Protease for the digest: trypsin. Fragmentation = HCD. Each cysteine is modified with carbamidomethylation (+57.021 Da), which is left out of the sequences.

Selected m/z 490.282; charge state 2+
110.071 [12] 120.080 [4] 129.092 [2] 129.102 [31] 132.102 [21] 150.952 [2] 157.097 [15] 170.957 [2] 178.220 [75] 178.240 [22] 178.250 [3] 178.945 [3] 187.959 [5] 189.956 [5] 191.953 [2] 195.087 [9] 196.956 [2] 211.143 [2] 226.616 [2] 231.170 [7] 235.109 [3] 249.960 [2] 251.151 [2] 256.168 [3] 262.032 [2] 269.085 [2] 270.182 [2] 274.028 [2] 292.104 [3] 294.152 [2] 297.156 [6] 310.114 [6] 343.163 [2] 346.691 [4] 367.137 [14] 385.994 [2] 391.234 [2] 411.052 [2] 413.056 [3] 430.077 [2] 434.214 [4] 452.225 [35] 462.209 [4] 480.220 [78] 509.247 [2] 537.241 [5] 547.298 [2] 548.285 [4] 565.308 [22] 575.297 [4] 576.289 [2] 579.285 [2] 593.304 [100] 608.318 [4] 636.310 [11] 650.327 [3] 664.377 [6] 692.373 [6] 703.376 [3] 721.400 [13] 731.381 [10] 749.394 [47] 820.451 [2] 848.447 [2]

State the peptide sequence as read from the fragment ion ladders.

Neutral precursor mass: 978.549 Da, from m/z 490.282 at charge 2+.

b series, reading in from the N-terminus, initial value a proton (1.007):
b2 195.087: +194.080 = maybe G + H; order not shown
b3 310.114: +115.027 = D
b4 367.137: +57.023 = G
b5 480.220: +113.083 = L/I
b6 593.304: +113.084 = L/I
b7 692.373: +99.069 = V
b8 749.394: +57.021 = G
Last b ion to MH+ minus water: 212.15 = maybe L/I + V; order not shown

The steps fix <194.080>DGLLVG<212.15>, where a mass stands for residues that they leave open. Leu and Ile weigh the same, so both are written L.

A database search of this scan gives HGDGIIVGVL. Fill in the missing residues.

- HG: calculated 194.080, observed 194.080
- VL: calculated 212.152, observed 212.15
Calculated mass 978.550 Da; observed 978.549 Da.

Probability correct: 99%
Ions assigned: 110.071 -> Imm-H; 129.102 -> int. VG-28; 132.102 -> y1; 157.097 -> int. VG; 195.087 -> b2; 231.170 -> y2; 256.168 -> int. VGV; 270.182 -> y3-18; 292.104 -> b3-18; 297.156 -> b6(2+); 310.114 -> b3; 343.163 -> int. GDGI; 346.691 -> b7(2+); 367.137 -> b4; 452.225 -> a5; 462.209 -> b5-18; 480.220 -> b5; 565.308 -> a6; 575.297 -> b6-18; 593.304 -> b6; 664.377 -> a7; 692.373 -> b7; 721.400 -> a8; 731.381 -> b8-18; 749.394 -> b8